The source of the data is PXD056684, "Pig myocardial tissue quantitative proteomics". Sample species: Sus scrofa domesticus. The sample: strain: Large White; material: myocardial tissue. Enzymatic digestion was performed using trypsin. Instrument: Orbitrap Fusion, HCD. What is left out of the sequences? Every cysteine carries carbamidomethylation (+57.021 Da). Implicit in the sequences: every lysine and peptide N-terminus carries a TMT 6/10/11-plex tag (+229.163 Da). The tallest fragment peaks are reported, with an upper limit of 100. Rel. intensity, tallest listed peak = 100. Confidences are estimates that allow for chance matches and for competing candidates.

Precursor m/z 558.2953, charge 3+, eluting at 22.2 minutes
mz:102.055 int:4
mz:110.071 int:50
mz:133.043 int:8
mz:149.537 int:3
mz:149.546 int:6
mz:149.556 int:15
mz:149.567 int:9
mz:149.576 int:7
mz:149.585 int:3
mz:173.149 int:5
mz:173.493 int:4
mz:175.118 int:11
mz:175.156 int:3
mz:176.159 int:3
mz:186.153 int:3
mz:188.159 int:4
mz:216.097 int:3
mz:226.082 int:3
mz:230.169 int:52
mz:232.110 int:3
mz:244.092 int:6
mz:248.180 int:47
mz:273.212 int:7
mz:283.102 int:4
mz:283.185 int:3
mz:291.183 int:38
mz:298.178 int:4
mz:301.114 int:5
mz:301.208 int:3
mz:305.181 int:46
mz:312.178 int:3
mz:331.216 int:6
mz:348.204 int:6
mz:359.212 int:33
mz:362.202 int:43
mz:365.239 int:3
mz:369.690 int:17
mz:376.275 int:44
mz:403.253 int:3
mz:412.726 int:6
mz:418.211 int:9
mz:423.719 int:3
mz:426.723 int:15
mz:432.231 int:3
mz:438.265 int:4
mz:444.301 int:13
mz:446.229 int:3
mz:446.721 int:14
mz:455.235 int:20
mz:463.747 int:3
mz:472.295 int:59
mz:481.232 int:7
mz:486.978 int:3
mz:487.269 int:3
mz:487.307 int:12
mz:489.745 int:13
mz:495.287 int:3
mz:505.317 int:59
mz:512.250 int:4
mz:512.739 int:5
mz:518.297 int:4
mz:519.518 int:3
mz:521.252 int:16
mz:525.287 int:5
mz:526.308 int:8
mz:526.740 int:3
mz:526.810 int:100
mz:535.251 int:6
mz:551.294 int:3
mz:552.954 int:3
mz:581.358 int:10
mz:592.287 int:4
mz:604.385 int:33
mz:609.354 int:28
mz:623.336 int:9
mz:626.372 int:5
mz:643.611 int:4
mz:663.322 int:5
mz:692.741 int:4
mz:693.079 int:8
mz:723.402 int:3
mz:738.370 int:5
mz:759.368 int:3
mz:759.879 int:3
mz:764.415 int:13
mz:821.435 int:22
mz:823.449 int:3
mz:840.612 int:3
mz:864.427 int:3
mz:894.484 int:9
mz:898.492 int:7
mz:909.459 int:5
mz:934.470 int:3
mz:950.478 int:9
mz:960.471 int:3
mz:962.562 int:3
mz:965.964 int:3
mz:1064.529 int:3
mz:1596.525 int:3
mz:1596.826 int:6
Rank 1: EIHNEGCVEK
Chance of being right: 99%
PTMs: only the fixed ones
Calculated mass: 1671.8656 Da
Mass error: -0.9 ppm
Share of listed intensity explained: 57%
Cleavages seen: 9 of 9
Order not shown by the fragments: none
Peak assignments: [(102.06, "imm E"), (110.07, "imm H"), (133.04, "imm C(cam)"), (216.10, "NE-CO internal"), (226.08, "NE-H2O internal"), (230.17, "intact tag"), (244.09, "NE internal"), (283.10, "NEG-H2O internal"), (301.11, "NEG internal"), (305.18, "b3++"), (331.22, "a1"), (359.21, "b1"), (362.20, "b4++"), (376.28, "y1"), (418.21, "b5-NH3++"), (426.72, "b5++"), (444.30, "a2"), (446.23, "b6-H2O++"), (446.72, "b6-NH3++"), (455.24, "b6++"), (472.30, "b2"), (487.31, "y2-H2O"), (505.32, "y2"), (526.74, "b7-NH3++"), (535.25, "b7++"), (581.36, "a3"), (592.29, "y8-H2O++"), (604.39, "y3"), (609.35, "b3"), (723.40, "b4"), (764.42, "y4"), (821.44, "y5"), (909.46, "b6"), (950.48, "y6"), (1064.53, "y7")]